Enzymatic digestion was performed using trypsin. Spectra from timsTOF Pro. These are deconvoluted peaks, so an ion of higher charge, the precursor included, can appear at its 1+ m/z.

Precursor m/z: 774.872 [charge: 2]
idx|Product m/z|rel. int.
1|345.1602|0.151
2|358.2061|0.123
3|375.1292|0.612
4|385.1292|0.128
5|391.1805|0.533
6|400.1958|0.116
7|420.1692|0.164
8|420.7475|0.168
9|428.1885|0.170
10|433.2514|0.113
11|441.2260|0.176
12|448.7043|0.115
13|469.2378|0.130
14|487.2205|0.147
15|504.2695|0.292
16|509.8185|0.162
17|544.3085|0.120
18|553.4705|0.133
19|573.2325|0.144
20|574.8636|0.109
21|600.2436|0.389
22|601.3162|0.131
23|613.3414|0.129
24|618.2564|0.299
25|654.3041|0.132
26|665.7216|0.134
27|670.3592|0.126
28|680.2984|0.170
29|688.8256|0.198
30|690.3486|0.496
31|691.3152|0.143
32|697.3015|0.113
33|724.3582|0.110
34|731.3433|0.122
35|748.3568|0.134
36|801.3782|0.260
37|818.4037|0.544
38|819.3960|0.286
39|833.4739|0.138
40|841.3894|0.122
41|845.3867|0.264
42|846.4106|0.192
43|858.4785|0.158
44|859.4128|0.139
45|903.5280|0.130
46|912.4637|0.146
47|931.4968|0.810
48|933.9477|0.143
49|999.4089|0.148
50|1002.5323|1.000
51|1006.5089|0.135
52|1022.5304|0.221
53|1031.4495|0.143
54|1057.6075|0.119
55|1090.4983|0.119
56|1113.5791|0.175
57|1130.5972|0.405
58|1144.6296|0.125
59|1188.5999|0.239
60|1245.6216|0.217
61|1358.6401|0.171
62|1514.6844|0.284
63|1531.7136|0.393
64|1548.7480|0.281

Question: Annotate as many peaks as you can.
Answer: 391.1805 y3 | 504.2695 y4 | 600.2436 b6-H2O | 618.2564 b6 | 688.8256 y11++ | 690.3486 y5 | 724.3582 y12++ | 731.3433 b7 | 801.3782 y6-NH3 | 818.4037 y6 | 841.3894 b8-H2O | 859.4128 b8 | 931.4968 y7 | 1002.5323 y8 | 1113.5791 y9-NH3 | 1130.5972 y9 | 1245.6216 y10 | 1358.6401 y11-H2O | 1548.7480 prec

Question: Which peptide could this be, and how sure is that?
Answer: TAMDQALQWLEDK
ID confidence: very strong

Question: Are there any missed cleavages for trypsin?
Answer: None.